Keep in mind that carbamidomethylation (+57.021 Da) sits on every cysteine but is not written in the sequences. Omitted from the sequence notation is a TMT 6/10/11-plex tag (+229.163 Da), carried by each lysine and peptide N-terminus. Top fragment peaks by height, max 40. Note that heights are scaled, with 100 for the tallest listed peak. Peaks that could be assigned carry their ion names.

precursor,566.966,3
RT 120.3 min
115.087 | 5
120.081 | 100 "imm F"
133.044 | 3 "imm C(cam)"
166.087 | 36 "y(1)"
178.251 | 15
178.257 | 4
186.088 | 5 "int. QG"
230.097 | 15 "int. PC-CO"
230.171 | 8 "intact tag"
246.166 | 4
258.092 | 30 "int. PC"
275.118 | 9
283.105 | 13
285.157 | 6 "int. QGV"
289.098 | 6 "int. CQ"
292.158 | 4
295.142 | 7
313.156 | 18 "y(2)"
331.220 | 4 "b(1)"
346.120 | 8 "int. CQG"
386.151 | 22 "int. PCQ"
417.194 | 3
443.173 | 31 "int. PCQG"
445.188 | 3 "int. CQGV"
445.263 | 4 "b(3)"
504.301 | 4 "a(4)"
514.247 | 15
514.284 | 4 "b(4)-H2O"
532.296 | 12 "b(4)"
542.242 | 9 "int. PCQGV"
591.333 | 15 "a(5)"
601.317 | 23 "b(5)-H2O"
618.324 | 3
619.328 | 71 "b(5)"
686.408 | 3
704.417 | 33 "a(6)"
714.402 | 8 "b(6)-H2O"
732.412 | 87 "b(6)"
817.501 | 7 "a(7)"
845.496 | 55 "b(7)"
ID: TGGSSLLPCQGVFF (very high, 99%)
Modifications: only the fixed ones
Formula: C74[13C]4H120N17[15N]O22S
Bond coverage: 8 of 13
Protein match: FAD-dependent pyridine nucleotide-disulphide oxidoreductase (Dhaf_0851, B8FX28)
Location: 224-237
Observed mass: 1697.876 Da
Peptide ends: one end was not made by the enzyme
Order not fixed by the main ion series: P8-V12

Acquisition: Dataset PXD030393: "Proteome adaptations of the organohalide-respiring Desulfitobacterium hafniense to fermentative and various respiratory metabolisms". Organism of origin: Desulfitobacterium hafniense DCB-2. Experimental condition: strain: DCB-2; material: cells; extract: OFF-Gel peptide fraction; fraction: 06. Digestion protease: trypsin. Instrument used: Orbitrap Fusion Lumos. Fragmentation used: HCD.